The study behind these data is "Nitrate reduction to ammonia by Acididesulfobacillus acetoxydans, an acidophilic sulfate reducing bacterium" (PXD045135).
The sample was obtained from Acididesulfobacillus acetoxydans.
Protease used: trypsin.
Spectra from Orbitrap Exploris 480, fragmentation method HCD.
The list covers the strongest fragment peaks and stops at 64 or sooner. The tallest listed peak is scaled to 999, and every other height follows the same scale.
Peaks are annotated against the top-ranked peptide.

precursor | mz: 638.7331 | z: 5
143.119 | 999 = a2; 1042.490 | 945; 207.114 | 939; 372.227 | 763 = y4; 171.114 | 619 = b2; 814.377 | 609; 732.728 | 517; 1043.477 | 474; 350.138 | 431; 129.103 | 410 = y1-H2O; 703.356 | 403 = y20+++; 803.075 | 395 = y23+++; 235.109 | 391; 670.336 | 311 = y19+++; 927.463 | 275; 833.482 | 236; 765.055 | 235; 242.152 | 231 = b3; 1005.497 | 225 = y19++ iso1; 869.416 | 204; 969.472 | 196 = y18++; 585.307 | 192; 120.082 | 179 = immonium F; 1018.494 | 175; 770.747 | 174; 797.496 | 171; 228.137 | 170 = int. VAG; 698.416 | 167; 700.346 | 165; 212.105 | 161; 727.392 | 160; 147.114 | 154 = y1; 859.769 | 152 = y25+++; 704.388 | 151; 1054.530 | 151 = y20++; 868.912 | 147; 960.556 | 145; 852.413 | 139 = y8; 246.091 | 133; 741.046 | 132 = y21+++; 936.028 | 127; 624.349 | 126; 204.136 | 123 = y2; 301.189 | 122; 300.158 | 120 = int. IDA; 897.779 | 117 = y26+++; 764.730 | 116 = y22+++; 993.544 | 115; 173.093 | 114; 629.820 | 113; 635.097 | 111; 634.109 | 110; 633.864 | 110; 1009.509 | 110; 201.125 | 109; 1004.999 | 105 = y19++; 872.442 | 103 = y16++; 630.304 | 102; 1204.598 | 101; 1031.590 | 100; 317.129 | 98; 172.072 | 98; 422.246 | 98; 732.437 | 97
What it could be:
1) AVATGVNGIDAIVAGHTHALFGQHTYTDPAGK	90%
Modified residues: none | Elemental formula: C141H217N41O44 | Theoretical neutral mass: 3188.6003 Da | Matched intensity: 41% | Cleavages seen: 15 of 31